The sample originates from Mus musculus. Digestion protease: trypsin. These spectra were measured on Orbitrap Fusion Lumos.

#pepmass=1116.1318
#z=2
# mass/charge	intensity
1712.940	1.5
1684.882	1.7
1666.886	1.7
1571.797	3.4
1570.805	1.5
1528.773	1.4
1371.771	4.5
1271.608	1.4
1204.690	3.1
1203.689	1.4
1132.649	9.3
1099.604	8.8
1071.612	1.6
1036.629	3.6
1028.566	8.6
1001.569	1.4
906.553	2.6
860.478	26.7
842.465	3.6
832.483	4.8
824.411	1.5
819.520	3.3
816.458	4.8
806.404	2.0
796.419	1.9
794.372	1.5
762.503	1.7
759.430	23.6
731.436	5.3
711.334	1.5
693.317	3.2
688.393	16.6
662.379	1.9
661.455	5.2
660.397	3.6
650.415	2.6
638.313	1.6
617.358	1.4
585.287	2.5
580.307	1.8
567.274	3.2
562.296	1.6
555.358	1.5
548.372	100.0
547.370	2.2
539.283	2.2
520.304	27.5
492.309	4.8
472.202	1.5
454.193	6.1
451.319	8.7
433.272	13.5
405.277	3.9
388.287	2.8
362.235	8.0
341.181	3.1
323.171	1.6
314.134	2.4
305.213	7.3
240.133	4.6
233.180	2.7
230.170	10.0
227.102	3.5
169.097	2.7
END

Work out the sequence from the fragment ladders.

The precursor m/z of 1116.1318 at charge 2+ translates to a neutral mass of 2230.249 Da.

y series, read from the C-terminus, starting from water plus a proton (19.018):
y1 451.319: +432.301 = K(+304.21)
y2 548.372: +97.053 = P
y3 661.455: +113.083 = L/I
y4 762.503: +101.048 = T
y5 819.520: +57.017 = G
y6 906.553: +87.033 = S
y8 1132.649: +226.096 = a gap (could be E + P, in either order)
y9 1203.689: +71.040 = A
y11 1371.771: +168.082 = a gap (could be A + P, in either order)
From the end of the y ladder to the whole peptide (MH+): 859.49 = a stretch of undetermined residues

The b-ion series, read from the N-terminus, with a start of 1.007 (one proton):
b1 362.235: +361.228 = G with the terminal +304.21
b2 433.272: +71.037 = A
b3 520.304: +87.032 = S
b4 617.358: +97.054 = P
b5 688.393: +71.035 = A
b6 759.430: +71.037 = A
b7 860.478: +101.048 = T
b9 1028.566: +168.088 = a gap (could be A + P, in either order)
b10 1099.604: +71.038 = A
b? 1570.805: +471.201 = a stretch of undetermined residues
Last b -> MH+ - H2O (whole peptide): 642.44 = a stretch of undetermined residues

The steps fix [TMTpro]-GASPAAT<gap 168.088>A<gap 226.096>SGTLPK[TMTpro], where a mass stands for residues that they leave open. Read L as L or I.

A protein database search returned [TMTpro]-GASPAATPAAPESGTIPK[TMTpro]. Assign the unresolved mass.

168.088 = PA (calculated 168.090)
226.096 = PE (calculated 226.095)
The whole peptide comes to 2230.245 Da, against 2230.249 measured.

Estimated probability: 0.99
What each peak is:
451.319: y1 +K[TMTpro]
548.372: y2 +P
661.455: y3 +I
762.503: y4 +T
819.520: y5 +G
906.553: y6 +S
1132.649: y8 +PE
1203.689: y9 +A
1371.771: y11 +PA
362.235: b1 +[TMTpro]-G
433.272: b2 +A
520.304: b3 +S
617.358: b4 +P
688.393: b5 +A
759.430: b6 +A
860.478: b7 +T
1028.566: b9 +PA
1099.604: b10 +A
1570.805: b15
842.465: b7-H2O
405.277: a2
492.309: a3
660.397: a5
731.436: a6
832.483: a7
1071.612: a10
169.097: PA internal
227.102: PE internal
240.133: PAA internal
314.134: PES internal
341.181: PAAT internal
472.202: PESGT internal
585.287: PESGTI internal
305.213: cleaved tag